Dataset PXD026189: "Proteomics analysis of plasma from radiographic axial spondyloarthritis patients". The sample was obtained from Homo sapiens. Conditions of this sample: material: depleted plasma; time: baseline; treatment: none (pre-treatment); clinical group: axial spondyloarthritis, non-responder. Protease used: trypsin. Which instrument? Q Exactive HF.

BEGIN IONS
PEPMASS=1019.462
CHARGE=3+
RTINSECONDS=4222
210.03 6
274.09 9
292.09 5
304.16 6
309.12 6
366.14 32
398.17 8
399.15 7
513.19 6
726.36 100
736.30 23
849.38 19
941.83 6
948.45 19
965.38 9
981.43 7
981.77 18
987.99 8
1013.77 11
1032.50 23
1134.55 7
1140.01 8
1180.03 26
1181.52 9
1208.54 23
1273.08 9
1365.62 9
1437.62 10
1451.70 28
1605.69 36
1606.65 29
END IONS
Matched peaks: {"y11": 1451.70, "y11^2": 726.36, "y18^2": 1180.03, "y19^2 +G": 1208.54, "y22^2 +ADK": 1365.62, "b4": 398.17, "b5 +D": 513.19, "b9": 981.43, "b3-H2O": 309.12, "precursor-NH3^3": 1013.77, "int PDAD": 399.15}
Assignment: NPDADKGPWC[+57.0215]FTTDPSVRWEYC[+57.0215]NLK
Probability correct: 90%
Molecular formula: C135H194N36O42S2
Calculated mass: 3055.3593 Da
Bonds covered: 7 of 24
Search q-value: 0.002
Source protein: Plasminogen (PLG, P00747)
Position in protein: 428-452
Precursor neutral mass: 3055.364 Da
Residues the ladder does not order: N1-D3, P8-W9, C10-D14, P15-K25